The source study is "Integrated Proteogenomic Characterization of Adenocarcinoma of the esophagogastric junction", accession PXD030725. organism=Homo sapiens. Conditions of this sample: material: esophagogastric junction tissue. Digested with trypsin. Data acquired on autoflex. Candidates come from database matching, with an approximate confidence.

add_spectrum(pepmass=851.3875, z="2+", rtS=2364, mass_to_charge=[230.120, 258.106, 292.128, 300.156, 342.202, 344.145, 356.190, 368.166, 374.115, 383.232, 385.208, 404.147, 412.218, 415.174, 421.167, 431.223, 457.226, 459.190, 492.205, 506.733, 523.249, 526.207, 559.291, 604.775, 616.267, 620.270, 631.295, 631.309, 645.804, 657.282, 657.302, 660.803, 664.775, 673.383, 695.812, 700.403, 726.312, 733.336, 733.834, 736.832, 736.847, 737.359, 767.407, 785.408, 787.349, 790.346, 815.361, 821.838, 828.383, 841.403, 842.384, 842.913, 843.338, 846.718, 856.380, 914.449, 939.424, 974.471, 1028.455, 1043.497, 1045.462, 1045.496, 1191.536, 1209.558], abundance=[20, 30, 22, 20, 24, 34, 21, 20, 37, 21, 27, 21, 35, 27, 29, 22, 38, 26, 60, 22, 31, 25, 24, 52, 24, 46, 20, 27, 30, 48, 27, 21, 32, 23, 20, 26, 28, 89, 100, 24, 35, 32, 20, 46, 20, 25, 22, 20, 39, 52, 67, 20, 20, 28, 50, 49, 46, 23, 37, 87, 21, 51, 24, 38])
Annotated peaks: [(657.282, "y5"), (856.380, "y7"), (631.309, "b6"), (974.471, "b9"), (1045.496, "b10"), (412.218, "b4-H2O"), (828.383, "b8-H2O"), (1028.455, "b10-NH3"), (1191.536, "b11-NH3"), (842.384, "parent-H2O++")]
Putative peptide: QTTVSNSQQAYQEAF
Match confidence: 80%
Precursor neutral mass: 1700.760 Da